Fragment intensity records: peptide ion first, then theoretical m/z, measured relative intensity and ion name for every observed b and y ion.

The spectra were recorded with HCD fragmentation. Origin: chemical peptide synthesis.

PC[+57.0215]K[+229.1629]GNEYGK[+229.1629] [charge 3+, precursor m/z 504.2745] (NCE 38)
258.0907	18	b2+
308.1779	18	b3++
336.6887	38	b4++
376.2757	19	y1+
393.7101	20	b5++
433.2972	100	y2+
458.2314	20	b6++
596.3605	73	y3+
615.3486	3	b3+
627.3663	35	y7++
672.3701	4	b4+
707.3817	44	y8++
725.4031	25	y4+
786.4130	4	b5+
839.4460	5	y5+
896.4675	9	y6+
915.4556	3	b6+

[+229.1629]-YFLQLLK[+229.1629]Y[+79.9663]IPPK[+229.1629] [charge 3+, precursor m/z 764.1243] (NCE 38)
376.2757	63	y1+
393.2336	19	b1+
473.3285	26	y2+
540.3019	14	b2+
570.3813	100	y3+
642.3801	12	y6++
653.3860	15	b3+
682.9390	36	b7++
683.4653	28	y4+
698.9221	5	y7++
781.4446	18	b4+
804.4538	41	b8++
860.9958	31	b9++
894.5287	8	b5+

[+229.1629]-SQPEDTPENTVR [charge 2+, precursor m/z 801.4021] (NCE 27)
175.1190	20	y1+
274.1874	3	y2+
317.2022	19	b1+
375.2350	2	y3+
445.2608	52	b2+
489.2780	18	y4+
671.3562	7	b4+
715.3734	9	y6+
786.3831	100	b5+
816.4210	86	y7+
887.4308	9	b6+
931.4479	5	y8+
1113.5261	7	b8+
1157.5433	16	y10+
1285.6019	3	y11+
1427.6852	4	b11+

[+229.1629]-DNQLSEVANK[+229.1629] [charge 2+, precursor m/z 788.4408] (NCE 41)
345.1971	80	b1+
376.2757	48	y1+
459.2401	56	b2+
490.3187	39	y2+
561.3558	45	y3+
587.2986	100	b3+
660.4242	24	y4+
700.3827	39	b4+
787.4147	33	b5+
789.4668	12	y5+
876.4988	19	y6+
916.4573	53	b6+
989.5829	7	y7+
1015.5258	17	b7+
1086.5629	8	b8+
1117.6415	2	y8+
1200.6058	3	b9+
1231.6843	2	y9+

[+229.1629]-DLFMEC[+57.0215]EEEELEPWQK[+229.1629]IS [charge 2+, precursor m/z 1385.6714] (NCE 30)
345.1971	21	b1+
458.2812	15	b2+
576.3918	17	y3+
605.3496	22	b3+
704.4504	14	y4+
736.3901	16	b4+
865.4327	21	b5+
890.5297	3	y5+
987.5825	100	y6+
1025.4634	9	b6+
1116.6251	20	y7+
1154.5060	10	b7+
1229.7091	12	y8+
1276.6082	49	b16++
1283.5486	12	b8+
1333.1501	61	b17++
1358.7517	11	y9+
1412.5912	11	b9+
1487.7943	7	y10+
1541.6338	13	b10+
1616.8369	5	y11+
1654.7178	9	b11+
1783.7604	27	b12+
1905.9102	3	y13+

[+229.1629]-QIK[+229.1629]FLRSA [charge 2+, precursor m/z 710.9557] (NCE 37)
177.0870	4	y2+
333.1881	20	y3+
358.2288	82	b1+
446.2722	14	y4+
471.3128	21	b2+
475.8029	8	y6++
488.3232	29	b4++
532.3449	10	y7++
544.8652	30	b5++
593.3406	20	y5+
622.9158	100	b6++
666.4318	29	b7++
828.5707	13	b3+
950.5984	29	y6+
975.6392	8	b4+
1063.6825	37	y7+
1088.7233	7	b5+

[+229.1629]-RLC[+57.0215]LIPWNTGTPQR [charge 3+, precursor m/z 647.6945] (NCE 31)
175.1190	22	y1+
303.1775	2	y2+
330.1967	6	b3++
386.7387	30	b4++
387.1987	1	y7++
400.2303	12	y3+
443.2807	100	b5++
480.2383	1	y8++
491.8071	29	b6++
499.3554	2	b2+
501.2780	4	y4+
528.7647	43	y9++
558.2994	25	y5+
584.8467	20	b7++
641.8682	20	b8++
659.3471	23	y6+
692.3921	12	b9++
720.9028	7	b10++
771.4266	17	b11++
772.4701	20	b4+
773.3900	50	y7+
883.9823	9	b13++
885.5541	53	b5+
959.4694	24	y8+
1056.5221	95	y9+
1168.6863	3	b7+
1282.7291	3	b8+

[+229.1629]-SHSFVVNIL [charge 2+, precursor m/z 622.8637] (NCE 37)
132.1019	3	y1+
245.1860	9	y2+
317.2022	6	b1+
344.6844	100	b4++
394.2186	96	b5++
443.7528	17	b6++
454.2611	16	b2+
500.7743	17	b7++
541.2932	29	b3+
557.3163	4	b8++
688.3616	45	b4+
787.4300	40	b5+
886.4984	14	b6+
1000.5413	15	b7+

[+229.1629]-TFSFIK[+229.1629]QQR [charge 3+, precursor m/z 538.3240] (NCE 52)
175.1190	100	y1+
303.1775	17	y2+
331.2179	90	b1+
431.2361	13	y3+
451.2927	10	y5++
478.2863	57	b2+
565.3184	79	b3+
712.3867	23	b4+
788.4940	3	y4+
825.4708	6	b5+

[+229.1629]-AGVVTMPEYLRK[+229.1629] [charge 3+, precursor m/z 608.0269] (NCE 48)
301.2073	24	b1+
323.2341	2	y3++
358.2288	66	b2+
376.2757	54	y1+
404.7657	9	y4++
457.2972	100	b3+
517.8134	4	y6++
532.3768	3	y2+
556.3656	54	b4+
633.8575	1	y8++
645.4609	2	y3+
657.4133	35	b5+
683.3917	1	y9++
788.4538	9	b6+
937.5668	1	y5+
1014.5491	3	b8+
1034.6196	11	y6+
1165.6600	4	y7+
1266.7078	4	y8+
1365.7761	3	y9+

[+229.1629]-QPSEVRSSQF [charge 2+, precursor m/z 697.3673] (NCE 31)
166.0863	1	y1+
294.1448	2	y2+
358.2288	62	b1+
463.7665	7	b6++
507.2825	2	b7++
518.7565	1	y9++
542.3136	2	b3+
550.7985	3	b8++
614.8278	13	b9++
671.3562	28	b4+
723.3784	29	y6+
770.4246	8	b5+
852.4210	2	y7+
939.4531	3	y8+
1036.5059	100	y9+

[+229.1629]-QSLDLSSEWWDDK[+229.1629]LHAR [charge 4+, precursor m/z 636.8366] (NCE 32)
175.1190	6	y1+
192.1111	2	y3++
246.1561	5	y2+
323.5328	1	y6+++
358.2288	6	b1+
383.2150	5	y3+
423.9016	4	y8+++
427.2821	20	y5++
445.2608	19	b2+
484.7956	20	y6++
485.9280	9	y9+++
496.2990	2	y4+
528.9422	2	y10+++
542.3090	33	y7++
557.9529	4	y11+++
558.3448	11	b3+
586.9636	5	y12+++
624.6583	1	y13+++
635.3487	77	y8++
673.3718	100	b4+
728.3884	71	y9++
786.4559	24	b5+
792.9097	25	y10++
836.4257	47	y11++
873.4879	10	b6+
879.9417	41	y12++
936.4837	5	y13++
960.5200	4	b7+
993.9972	5	y14++
1089.5625	12	b8+
1275.6418	1	b9+

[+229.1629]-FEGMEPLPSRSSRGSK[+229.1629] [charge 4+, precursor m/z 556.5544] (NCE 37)
376.2757	9	y1+
377.2386	5	b1+
382.2348	2	y5++
397.5649	8	y9+++
425.7508	1	y6++
435.2596	1	y10+++
463.3078	1	y2+
467.6106	100	y11+++
506.2812	7	b2+
520.3292	6	y3+
547.3174	2	y8++
563.3027	21	b3+
568.6294	3	b13+++
573.3121	9	y14+++
595.8438	18	y9++
616.3263	8	y15+++
616.6472	5	b15+++
694.3431	22	b4+
700.9122	9	y11++
823.3857	55	b5+
859.4645	3	y14++
920.4385	3	b6+
923.9858	4	y15++
924.4672	3	b15++
1033.5226	2	b7+

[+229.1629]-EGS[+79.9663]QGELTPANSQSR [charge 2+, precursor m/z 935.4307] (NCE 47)
175.1190	76	y1+
262.1510	22	y2+
359.2128	100	b1+
390.2096	14	y3+
416.2343	54	b2+
477.2416	26	y4+
591.2845	11	y5+
662.3217	8	y6+
759.3744	59	y7+
860.4221	12	y8+
897.3553	4	b6+
973.5061	16	y9+
1102.5487	3	y10+
1159.5702	6	y11+